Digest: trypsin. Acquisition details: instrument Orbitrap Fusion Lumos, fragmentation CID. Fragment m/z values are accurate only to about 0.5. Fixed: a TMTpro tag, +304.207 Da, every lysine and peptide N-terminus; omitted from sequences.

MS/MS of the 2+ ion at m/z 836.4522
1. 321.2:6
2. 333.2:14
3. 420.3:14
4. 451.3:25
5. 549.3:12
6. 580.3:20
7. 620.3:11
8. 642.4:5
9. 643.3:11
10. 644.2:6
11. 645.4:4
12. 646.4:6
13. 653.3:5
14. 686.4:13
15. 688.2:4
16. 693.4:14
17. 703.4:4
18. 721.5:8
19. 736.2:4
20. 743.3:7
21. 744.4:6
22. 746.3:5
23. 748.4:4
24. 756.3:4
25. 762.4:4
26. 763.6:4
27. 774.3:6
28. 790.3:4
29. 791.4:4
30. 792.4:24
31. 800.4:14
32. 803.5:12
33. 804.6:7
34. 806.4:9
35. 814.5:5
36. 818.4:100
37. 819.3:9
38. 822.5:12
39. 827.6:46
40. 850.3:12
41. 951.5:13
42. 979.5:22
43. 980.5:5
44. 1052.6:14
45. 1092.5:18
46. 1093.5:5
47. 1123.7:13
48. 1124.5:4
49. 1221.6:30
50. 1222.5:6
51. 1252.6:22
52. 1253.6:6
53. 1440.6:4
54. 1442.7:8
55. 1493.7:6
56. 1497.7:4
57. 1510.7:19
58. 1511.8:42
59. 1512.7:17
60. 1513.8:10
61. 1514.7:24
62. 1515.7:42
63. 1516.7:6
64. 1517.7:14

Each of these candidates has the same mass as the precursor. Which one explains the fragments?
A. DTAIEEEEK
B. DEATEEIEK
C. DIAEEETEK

Selected: B, DEATEEIEK. In terms of matched b and y ions, the counts are 6 for A, 16 for B and 6 for C.

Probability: 99%
Matched peaks:
* 420.3 = b1
* 451.3 = y1
* 549.3 = b2
* 580.3 = y2
* 620.3 = b3
* 693.4 = y3
* 703.4 = b4-H2O
* 721.5 = b4
* 822.5 = y4
* 827.6 = prec-H2O++
* 850.3 = b5
* 951.5 = y5
* 979.5 = b6
* 980.5 = b6 isotope
* 1052.6 = y6
* 1092.5 = b7
* 1093.5 = b7 isotope
* 1123.7 = y7
* 1124.5 = y7 isotope
* 1221.6 = b8
* 1222.5 = b8 isotope
* 1252.6 = y8
* 1253.6 = y8 isotope